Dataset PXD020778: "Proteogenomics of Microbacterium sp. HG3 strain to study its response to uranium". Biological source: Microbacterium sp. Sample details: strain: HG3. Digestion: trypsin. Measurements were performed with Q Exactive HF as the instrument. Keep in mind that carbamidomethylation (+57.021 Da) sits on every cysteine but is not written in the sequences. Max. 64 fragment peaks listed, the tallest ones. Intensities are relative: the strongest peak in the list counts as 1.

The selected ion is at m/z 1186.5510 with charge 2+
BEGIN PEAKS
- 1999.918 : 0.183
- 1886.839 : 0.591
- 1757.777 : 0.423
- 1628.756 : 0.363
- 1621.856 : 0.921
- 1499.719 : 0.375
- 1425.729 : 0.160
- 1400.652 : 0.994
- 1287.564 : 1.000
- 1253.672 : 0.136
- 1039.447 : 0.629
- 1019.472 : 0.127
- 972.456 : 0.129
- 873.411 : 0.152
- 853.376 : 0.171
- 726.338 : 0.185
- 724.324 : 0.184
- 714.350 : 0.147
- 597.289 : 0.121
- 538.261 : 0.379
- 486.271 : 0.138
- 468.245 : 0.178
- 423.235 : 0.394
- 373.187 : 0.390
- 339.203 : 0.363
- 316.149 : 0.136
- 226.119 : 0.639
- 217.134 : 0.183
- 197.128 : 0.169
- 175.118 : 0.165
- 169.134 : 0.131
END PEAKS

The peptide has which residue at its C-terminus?
Arginine [R].

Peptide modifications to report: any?
Nope.

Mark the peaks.
y(1) +R = 175.118, y(3) +TF = 423.235, y(4) +D = 538.261, y(6) +AD = 724.324, y(7) +E = 853.376, y(8) +W = 1039.447, y(10) +TF = 1287.564, y(11) +L = 1400.652, y(12) +V = 1499.719, y(13) +E = 1628.756, y(14) +E = 1757.777, y(15) +E = 1886.839, y(16) +I = 1999.918, b(3) +FPQ = 373.187, b(4) +I = 486.271, b(8) = 972.456, b(6)-18 = 726.338, a(2) = 217.134, PQ internal = 226.119, PQI internal = 339.203, PQIE internal = 468.245, PQIEE internal = 597.289

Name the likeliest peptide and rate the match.
1. FPQIEEEVLTFWEADDTFR (prob. 90%)

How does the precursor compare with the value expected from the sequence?
Calculated m/z: 1186.5577; error: -5.6 ppm.